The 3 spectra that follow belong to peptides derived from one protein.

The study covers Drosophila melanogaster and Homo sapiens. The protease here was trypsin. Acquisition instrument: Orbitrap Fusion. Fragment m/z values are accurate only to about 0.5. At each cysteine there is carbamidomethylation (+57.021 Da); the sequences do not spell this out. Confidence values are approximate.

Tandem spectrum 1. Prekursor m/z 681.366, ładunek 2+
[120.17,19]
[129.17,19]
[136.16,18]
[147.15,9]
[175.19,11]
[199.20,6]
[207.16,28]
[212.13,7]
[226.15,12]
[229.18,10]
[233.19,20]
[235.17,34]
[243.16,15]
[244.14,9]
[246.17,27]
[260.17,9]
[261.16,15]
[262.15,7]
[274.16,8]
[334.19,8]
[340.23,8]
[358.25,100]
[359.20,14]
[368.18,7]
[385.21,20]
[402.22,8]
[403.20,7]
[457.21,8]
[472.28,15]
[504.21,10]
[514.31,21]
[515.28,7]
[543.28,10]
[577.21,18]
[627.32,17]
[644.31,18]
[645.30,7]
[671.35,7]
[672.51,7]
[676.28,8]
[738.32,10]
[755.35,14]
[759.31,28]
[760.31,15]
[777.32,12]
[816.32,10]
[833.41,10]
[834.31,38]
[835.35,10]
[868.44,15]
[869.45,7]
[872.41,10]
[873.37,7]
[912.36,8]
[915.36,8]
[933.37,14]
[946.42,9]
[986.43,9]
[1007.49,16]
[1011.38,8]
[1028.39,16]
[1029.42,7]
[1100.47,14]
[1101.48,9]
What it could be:
1. AYVCIQLGVPGGK, 0.99
What each peak is: y1-H2O at 129.17 | imm Y at 136.16 | y1 at 147.15 | a2 at 207.16 | b2 at 235.17 | y3-H2O at 243.16 | y3 at 261.16 | b3 at 334.19 | y4-H2O at 340.23 | y4 at 358.25 | y4 isotope at 359.20 | y5 at 457.21 | y6 at 514.31 | y6 isotope at 515.28 | y7 at 627.32 | precursor-H2O++ at 672.51 | y8-NH3 at 738.32 | y8 at 755.35 | y9 at 868.44 | y9 isotope at 869.45 | b9-H2O at 986.43 | y10 at 1028.39 | y10 isotope at 1029.42

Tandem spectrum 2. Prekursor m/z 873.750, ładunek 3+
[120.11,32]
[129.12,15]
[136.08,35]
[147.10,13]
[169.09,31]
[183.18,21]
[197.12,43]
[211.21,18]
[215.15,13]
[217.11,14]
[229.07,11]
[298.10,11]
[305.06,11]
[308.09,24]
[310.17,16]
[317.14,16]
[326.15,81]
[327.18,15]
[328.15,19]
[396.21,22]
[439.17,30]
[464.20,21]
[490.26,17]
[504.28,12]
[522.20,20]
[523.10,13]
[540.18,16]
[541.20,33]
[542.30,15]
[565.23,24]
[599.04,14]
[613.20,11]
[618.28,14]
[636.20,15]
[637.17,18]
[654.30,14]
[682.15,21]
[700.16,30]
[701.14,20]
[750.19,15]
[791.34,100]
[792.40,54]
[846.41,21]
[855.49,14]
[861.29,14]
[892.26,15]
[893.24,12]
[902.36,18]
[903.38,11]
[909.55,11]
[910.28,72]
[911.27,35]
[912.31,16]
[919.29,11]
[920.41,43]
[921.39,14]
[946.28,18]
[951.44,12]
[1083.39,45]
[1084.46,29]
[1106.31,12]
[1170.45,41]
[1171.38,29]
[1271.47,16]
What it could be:
1. SGCM(+15.99)FTPIPVELTSYEPETFGLK, 0.99
What each peak is: imm F at 120.11 | y1-H2O at 129.12 | imm Y at 136.08 | y1 at 147.10 | b3 at 305.06 | y3 at 317.14 | y7++ at 396.21 | y4 at 464.20 | y5 at 565.23 | b5 at 599.04 | b11++ at 618.28 | y11++ at 636.20 | b6-H2O at 682.15 | b6 at 700.16 | y7 at 791.34 | y7 isotope at 792.40 | y15-H2O++ at 846.41 | y15++ at 855.49 | b8-H2O at 892.26 | y8-H2O at 902.36 | b8 at 910.28 | b8 isotope at 911.27 | y8 at 920.41 | y8 isotope at 921.39 | y17-H2O++ at 951.44 | y9 at 1083.39 | b10 at 1106.31 | y10 at 1170.45 | y10 isotope at 1171.38 | y11 at 1271.47

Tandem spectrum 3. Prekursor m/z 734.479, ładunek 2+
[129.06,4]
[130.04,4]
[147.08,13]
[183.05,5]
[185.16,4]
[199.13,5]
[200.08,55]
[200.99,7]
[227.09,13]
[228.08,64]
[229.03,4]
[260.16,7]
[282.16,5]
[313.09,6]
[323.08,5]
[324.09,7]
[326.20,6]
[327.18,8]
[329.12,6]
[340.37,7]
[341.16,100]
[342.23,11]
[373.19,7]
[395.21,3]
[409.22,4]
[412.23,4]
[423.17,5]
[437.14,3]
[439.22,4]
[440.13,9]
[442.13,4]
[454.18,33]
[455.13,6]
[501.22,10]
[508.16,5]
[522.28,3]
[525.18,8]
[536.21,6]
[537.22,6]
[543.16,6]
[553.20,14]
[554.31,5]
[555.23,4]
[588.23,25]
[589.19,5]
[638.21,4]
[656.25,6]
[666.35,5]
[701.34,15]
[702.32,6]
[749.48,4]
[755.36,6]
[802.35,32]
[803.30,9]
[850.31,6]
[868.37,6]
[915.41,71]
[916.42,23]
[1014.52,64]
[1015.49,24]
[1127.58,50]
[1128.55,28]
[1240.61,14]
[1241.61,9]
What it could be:
1. NLLLVITLSQLIK, 0.99
What each peak is: y1-H2O at 129.06 | y1-NH3 at 130.04 | y1 at 147.08 | a2 at 200.08 | b2 at 228.08 | y2 at 260.16 | a3 at 313.09 | b3-H2O at 323.08 | b3-NH3 at 324.09 | b3 at 341.16 | y3 at 373.19 | b4-NH3 at 437.14 | b4 at 454.18 | b4 isotope at 455.13 | y4 at 501.22 | a5 at 525.18 | b5-NH3 at 536.21 | b5 at 553.20 | b5 isotope at 554.31 | y5 at 588.23 | y5 isotope at 589.19 | b6 at 666.35 | y6 at 701.34 | y6 isotope at 702.32 | b7-H2O at 749.48 | y7 at 802.35 | y7 isotope at 803.30 | y8 at 915.41 | y8 isotope at 916.42 | y9 at 1014.52 | y9 isotope at 1015.49 | y10 at 1127.58 | y10 isotope at 1128.55 | y11 at 1240.61 | y11 isotope at 1241.61

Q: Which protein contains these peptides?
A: Eukaryotic translation initiation factor 3 subunit F-1 (eIF3f1, Q9VN50, Drosophila melanogaster).

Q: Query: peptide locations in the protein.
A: AYVCIQLGVPGGK (131-143), SGCMFTPIPVELTSYEPETFGLK (144-166), NLLLVITLSQLIK (253-265).

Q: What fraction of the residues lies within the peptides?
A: The protein has 280 residues and they cover 49 of them (18%).